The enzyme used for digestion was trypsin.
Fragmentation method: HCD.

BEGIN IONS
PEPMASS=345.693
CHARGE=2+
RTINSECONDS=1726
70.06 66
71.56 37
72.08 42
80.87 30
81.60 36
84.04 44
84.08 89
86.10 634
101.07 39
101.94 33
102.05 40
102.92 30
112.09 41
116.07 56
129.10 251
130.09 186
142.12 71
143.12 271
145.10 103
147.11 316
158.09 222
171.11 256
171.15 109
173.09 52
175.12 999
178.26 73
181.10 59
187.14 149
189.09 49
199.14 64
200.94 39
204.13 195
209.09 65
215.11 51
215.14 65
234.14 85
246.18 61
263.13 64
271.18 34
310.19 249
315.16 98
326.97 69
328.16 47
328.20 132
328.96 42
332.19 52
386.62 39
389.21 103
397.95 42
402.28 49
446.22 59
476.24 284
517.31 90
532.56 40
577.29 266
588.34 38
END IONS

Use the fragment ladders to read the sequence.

Charge 2+ and m/z 345.693 put the neutral mass of the precursor at 689.371 Da.

y ions in order from the C-terminus, measured from water plus a proton (19.018):
y1 147.11: +128.09 = K
y2 204.13: +57.02 = G
y3 332.19: +128.06 = Q
y4 389.21: +57.02 = G
y5 476.24: +87.03 = S
y6 577.29: +101.05 = T
From the final y ion to the whole peptide (MH+): 113.09 = L/I

The sequence assigned to this spectrum is ITSGQGK, and its computed mass is 689.371 Da. The mass differences alone cannot distinguish L from I.

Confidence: 0.99
Marked peaks:
  147.11 y1 +K
  204.13 y2 +G
  332.19 y3 +Q
  389.21 y4 +G
  476.24 y5 +S
  577.29 y6 +T
  215.14 b2 +IT
  129.10 y1-H2O
  130.09 y1-NH3
  315.16 y3-NH3
  187.14 a2
  84.04 Imm-Q-NH3
  84.08 Imm-K-NH3
  86.10 Imm-L/I
  101.07 Imm-Q